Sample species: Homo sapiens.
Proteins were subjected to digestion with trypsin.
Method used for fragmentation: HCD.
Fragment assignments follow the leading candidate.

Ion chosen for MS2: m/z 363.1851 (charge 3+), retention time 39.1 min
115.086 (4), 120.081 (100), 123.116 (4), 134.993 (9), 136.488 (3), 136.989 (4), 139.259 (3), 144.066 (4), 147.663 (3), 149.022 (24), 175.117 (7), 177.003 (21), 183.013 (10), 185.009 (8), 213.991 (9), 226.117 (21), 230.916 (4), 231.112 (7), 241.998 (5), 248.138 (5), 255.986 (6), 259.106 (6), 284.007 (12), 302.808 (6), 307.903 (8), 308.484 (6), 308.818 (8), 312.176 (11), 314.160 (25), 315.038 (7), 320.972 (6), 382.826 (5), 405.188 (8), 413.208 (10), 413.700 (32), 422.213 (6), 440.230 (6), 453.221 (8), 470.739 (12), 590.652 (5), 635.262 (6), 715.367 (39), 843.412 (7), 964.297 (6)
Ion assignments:
m/z 175.12: y1 +R
m/z 312.18: y2 +H
m/z 440.23: y3 +Q
m/z 715.37: y5 +FQ
m/z 843.41: y6 +Q
m/z 422.21: y6^2
m/z 470.74: y7^2 +P
m/z 314.16: y7^3
m/z 413.70: y6-NH3^2
m/z 226.12: internal PQ
m/z 120.08: immonium F
Matches:
  FPQFQQHR | very high
Molecular formula: C50H70N16O12
Precursor mass error: -2.2 ppm
Matched intensity: 52%
Bonds covered: 6 of 7
Protein match: CCR4-NOT transcription complex subunit 4 (CNOT4, O95628)
Organism: Homo sapiens
Precursor neutral mass: 1086.533 Da